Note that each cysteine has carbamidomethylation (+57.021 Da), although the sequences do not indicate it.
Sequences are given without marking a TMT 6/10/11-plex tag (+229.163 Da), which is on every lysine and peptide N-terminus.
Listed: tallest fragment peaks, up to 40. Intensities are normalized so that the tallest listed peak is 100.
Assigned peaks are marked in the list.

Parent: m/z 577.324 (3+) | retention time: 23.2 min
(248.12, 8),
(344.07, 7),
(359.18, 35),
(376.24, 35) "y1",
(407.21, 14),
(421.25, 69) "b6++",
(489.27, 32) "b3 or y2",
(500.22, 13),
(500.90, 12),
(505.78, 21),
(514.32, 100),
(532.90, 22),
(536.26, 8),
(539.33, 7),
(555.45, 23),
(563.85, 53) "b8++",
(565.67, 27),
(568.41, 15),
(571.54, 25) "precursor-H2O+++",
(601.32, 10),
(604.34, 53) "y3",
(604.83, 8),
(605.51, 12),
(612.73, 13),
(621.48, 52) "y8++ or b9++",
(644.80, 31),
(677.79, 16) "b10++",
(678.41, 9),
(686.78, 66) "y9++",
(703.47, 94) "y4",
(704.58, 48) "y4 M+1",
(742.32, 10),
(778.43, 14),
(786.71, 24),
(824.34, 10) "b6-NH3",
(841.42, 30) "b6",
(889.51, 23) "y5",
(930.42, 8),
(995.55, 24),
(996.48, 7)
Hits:
  GAMTNHWVDIK, probability 0.99
Explained intensity: 56%
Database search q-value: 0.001
Order not fixed by the main ion series: G1-A2, M3-H6, D9-I10

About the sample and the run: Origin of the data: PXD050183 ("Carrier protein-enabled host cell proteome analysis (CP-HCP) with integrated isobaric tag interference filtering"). Species: Escherichia coli. Proteins were proteolysed with trypsin. The instrument was Orbitrap Fusion, and the fragmentation method was CID. MS2 resolution: low (0.5 m/z tolerance).